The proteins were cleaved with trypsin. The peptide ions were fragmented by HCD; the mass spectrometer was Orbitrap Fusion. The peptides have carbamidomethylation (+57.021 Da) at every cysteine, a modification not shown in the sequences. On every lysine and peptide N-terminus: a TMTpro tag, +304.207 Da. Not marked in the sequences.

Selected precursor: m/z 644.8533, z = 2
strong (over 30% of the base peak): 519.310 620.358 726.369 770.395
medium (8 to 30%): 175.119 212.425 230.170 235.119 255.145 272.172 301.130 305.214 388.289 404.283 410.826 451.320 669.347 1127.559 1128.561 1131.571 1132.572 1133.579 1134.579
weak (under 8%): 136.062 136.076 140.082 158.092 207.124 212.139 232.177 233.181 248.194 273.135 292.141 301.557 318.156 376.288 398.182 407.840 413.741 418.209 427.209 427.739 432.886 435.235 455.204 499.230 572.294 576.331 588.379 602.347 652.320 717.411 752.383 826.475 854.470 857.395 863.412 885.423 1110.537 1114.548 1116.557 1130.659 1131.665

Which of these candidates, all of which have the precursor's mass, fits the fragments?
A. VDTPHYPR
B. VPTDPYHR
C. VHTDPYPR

A: VDTPHYPR. How many b and y ions does each candidate match? 13 for A, 5 for B and 7 for C.

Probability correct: 0.99
Matched peaks:
mz,ion
175.119,y1
272.172,y2
435.235,y3
572.294,y4
669.347,y5
770.395,y6
885.423,y7
404.283,b1
519.310,b2
620.358,b3
717.411,b4
854.470,b5
427.739,b5 2+
158.092,y1-NH3
255.145,y2-NH3
418.209,y3-NH3
652.320,y5-NH3
752.383,y6-H2O
602.347,b3-H2O
376.288,a1
826.475,a5
207.124,int. PH-CO
235.119,int. PH
273.135,int. HY-CO
301.130,int. HY
398.182,int. PHY
499.230,int. TPHY
136.076,imm. Y
305.214,cleaved tag